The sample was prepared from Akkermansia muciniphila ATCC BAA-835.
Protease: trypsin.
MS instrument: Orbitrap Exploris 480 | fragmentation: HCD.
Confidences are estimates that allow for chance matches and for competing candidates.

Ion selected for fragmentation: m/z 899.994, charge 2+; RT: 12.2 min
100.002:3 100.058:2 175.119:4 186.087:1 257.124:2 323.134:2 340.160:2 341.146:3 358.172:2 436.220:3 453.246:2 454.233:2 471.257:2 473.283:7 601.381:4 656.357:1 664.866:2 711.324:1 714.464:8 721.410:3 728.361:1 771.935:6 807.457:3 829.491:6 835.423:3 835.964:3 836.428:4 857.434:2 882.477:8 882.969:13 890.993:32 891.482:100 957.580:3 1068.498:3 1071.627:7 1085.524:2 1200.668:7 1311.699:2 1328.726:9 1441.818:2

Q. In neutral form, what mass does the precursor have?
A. The calculation (m/z − 1.00728) × 2 returns 1797.973 Da.

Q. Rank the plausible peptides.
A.
- QGATLQENKDIKGQIR [0.99]

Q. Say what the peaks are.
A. {"y1": 175.12, "y4": 473.28, "y5": 601.38, "y6": 714.46, "y7": 829.49, "y8": 957.58, "y9": 1071.63, "y10": 1200.67, "y11": 1328.73, "y11^2": 664.87, "y12": 1441.82, "y12^2": 721.41, "y13^2": 771.94, "y14^2": 807.46, "y15^2": 835.96, "b2": 186.09, "b3": 257.12, "b4": 358.17, "b5": 471.26, "b7": 728.36, "b10": 1085.52, "y11-NH3": 1311.70, "y11-NH3^2": 656.36, "b4-H2O": 340.16, "b4-NH3": 341.15, "b5-H2O": 453.25, "b5-NH3": 454.23, "b7-NH3": 711.32, "b10-NH3": 1068.50, "precursor-H2O^2": 890.99, "precursor-NH3^2": 891.48}

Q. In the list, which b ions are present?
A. b2, b3, b4, b5, b7 and b10.

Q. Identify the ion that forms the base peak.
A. m/z 891.482 = precursor-NH3^2; the whole peptide after loss of ammonia.